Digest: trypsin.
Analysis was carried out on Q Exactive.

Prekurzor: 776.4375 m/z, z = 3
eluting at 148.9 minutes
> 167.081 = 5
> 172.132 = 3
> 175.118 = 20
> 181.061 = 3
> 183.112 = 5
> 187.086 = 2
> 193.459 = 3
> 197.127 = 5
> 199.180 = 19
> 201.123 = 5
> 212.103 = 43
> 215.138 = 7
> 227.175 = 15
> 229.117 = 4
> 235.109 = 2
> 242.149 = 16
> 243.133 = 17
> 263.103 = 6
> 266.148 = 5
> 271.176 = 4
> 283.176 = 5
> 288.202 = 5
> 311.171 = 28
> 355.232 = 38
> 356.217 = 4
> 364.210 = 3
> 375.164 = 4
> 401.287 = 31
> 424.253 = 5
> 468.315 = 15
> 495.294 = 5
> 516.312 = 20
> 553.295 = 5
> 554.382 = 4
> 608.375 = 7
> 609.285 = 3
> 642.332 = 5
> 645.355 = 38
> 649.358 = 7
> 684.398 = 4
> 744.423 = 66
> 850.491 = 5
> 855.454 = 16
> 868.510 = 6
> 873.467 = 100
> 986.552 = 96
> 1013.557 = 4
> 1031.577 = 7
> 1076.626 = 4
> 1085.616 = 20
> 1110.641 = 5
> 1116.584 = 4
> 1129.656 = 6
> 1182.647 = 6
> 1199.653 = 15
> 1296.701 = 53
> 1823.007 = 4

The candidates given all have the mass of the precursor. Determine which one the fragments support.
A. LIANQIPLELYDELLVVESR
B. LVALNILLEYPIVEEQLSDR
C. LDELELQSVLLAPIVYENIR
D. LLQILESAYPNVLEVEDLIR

D fits best. Count of matched b and y ions: 2 for A, 1 for B, 4 for C and 16 for D.

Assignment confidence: 99%
Annotation: y1 at 175.118; a2 at 199.180; internal EV-CO at 201.123; internal PN at 212.103; internal LE-CO at 215.138; b2 at 227.175; internal EV at 229.117; internal AY at 235.109; internal LQ at 242.149; internal LE at 243.133; y2-NH3 at 271.176; y2 at 288.202; internal PNV at 311.171; b3 at 355.232; internal ILE at 356.217; internal YPN at 375.164; y3 at 401.287; internal PNVL at 424.253; b4 at 468.315; y4 at 516.312; internal PNVLE at 553.295; y5 at 645.355; y6 at 744.423; b8-H2O at 850.491; y7-H2O at 855.454; b8 at 868.510; y7 at 873.467; y8 at 986.552; b9-H2O at 1013.557; b9 at 1031.577; y9 at 1085.616; y10 at 1199.653; y11 at 1296.701